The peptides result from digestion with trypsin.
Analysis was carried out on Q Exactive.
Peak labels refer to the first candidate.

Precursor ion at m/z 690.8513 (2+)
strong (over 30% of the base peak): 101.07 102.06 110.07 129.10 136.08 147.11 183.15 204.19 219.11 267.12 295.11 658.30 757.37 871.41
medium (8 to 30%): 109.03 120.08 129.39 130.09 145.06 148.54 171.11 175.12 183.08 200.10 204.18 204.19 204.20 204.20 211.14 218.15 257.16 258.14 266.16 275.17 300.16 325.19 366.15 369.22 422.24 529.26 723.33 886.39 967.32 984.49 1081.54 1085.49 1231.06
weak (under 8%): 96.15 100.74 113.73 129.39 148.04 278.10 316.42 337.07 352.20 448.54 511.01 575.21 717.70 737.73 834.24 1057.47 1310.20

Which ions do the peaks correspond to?
* 175.12 = y_1
* 369.22 = y_3
* 529.26 = y_4
* 658.30 = y_5
* 757.37 = y_6
* 871.41 = y_7
* 984.49 = y_8
* 1081.54 = y_9
* 171.11 = b_2
* 300.16 = b_3
* 352.20 = y_3-NH3
* 325.19 = int(PLN)
* 102.06 = E immonium

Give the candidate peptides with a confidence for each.
  LGEPLNVEC[+57.0215]PPR: secure

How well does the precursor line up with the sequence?
We calculate m/z 690.8506, so the error is +0.9 ppm.